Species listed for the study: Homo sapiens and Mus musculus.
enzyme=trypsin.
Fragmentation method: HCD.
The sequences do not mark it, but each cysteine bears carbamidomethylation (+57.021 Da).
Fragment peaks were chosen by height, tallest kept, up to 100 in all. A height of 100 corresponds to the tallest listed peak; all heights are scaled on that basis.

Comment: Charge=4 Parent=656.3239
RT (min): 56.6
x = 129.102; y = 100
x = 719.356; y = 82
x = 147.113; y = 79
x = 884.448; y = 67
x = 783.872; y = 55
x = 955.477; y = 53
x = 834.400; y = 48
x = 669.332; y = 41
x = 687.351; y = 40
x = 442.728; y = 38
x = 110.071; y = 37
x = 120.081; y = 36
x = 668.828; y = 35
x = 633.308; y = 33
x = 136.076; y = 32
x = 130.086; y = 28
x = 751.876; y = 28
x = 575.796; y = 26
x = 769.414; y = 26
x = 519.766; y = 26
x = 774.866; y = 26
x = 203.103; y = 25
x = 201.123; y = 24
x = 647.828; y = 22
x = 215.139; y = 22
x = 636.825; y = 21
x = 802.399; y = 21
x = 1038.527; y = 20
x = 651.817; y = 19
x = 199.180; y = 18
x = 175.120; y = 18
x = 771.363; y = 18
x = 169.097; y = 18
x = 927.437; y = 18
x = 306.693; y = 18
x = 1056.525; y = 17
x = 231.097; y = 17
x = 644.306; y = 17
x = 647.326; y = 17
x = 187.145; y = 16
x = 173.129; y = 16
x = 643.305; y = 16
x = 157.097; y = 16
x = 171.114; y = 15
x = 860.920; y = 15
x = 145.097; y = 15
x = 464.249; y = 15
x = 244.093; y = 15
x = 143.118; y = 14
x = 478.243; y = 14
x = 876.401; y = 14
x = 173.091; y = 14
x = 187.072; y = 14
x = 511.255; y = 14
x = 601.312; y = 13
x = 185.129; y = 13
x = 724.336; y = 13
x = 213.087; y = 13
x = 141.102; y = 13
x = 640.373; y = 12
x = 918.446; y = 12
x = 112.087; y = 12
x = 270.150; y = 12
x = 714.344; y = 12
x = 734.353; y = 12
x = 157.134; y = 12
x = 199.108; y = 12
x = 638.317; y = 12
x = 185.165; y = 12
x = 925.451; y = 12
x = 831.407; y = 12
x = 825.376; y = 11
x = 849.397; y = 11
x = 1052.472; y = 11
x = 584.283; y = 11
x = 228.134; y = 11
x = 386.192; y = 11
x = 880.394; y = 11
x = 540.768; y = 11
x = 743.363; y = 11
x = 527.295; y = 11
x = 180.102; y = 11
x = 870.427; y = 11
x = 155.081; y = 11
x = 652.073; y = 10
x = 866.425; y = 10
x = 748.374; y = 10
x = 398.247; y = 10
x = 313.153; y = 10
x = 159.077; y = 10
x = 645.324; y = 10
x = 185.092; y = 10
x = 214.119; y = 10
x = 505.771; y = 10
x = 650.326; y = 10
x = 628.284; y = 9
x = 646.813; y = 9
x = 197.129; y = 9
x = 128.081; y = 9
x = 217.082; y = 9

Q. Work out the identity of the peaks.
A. y1 = 147.113; y10(2+) = 575.796; y11(2+) = 633.308; y12(2+) = 668.828; y13(2+) = 719.356; y14(2+) = 783.872; y15(2+) = 834.400; y17(2+) = 927.437; b3 = 398.247; b4 = 527.295; b5 = 640.373; b6 = 769.414; b7 = 884.448; b7(2+) = 442.728; b8 = 955.477; b8(2+) = 478.243; b9 = 1056.525; y1-H2O = 129.102; y1-NH3 = 130.086; y11-CH4SO(2+) = 601.312; y12-CH4SO(2+) = 636.825; y13-CH4SO(2+) = 687.351; y14-CH4SO(2+) = 751.876; y14-H2O(2+) = 774.866; y15-CH4SO(2+) = 802.399; y16-H2O(2+) = 860.920; b7-H2O = 866.425; b9-H2O = 1038.527; b9-H2O(2+) = 519.766; b10-H2O(2+) = 584.283; precursor-H2O(4+) = 651.817; precursor-NH3(4+) = 652.073; Imm-R-NH3 = 112.087; y12(2+) iso1 = 669.332

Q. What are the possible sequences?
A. LQRELEDATETADAM[Oxidation]NREVSSLK
Chance of being right: 99%

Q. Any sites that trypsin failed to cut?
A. The peptide has 2, after R3 and R17.

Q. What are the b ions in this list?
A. b3, b4, b5, b6, b7, b8 and b9.

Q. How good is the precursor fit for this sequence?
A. The mass error is +2.4 ppm, as the calculated m/z is 656.3223.